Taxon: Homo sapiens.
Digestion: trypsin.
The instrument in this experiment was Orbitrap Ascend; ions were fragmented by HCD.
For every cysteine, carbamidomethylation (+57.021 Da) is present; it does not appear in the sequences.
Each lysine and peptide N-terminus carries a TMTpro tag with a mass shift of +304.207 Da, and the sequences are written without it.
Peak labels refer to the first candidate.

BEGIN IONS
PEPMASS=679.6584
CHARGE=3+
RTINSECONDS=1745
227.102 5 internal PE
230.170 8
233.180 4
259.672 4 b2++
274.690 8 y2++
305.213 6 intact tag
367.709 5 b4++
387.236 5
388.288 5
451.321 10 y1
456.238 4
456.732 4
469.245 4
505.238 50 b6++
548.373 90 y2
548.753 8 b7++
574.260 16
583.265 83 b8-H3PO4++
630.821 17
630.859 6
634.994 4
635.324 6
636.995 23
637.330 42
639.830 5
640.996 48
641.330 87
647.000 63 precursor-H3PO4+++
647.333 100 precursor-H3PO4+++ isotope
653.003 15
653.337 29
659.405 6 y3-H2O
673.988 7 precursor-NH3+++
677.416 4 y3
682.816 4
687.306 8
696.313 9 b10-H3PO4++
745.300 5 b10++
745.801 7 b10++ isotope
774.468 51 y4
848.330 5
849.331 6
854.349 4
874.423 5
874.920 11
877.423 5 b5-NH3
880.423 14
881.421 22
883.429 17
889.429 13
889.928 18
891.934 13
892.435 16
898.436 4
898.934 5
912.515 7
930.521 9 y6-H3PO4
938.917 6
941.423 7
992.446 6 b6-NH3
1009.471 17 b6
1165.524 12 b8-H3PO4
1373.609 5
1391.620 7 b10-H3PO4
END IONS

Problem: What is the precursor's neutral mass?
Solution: 2035.953 Da. Working: subtract the proton mass 1.00728 from the m/z, then multiply by 3.

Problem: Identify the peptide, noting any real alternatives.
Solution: GRSECDSS[+79.9663]PEPK
Conf.: near certain, 98%
Close rivals: nothing close

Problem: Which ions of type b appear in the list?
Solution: b2, b4, b6, b7 and b10.

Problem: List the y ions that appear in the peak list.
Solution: y1, y2, y3 and y4.

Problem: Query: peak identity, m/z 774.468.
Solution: The identity of the m/z 774.468 peak is y4: the last 4 residues (PEPK), charge 1+.

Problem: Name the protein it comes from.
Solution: Serine/arginine repetitive matrix protein 2 (SRRM2, Q9UQ35), residues 1476 to 1487.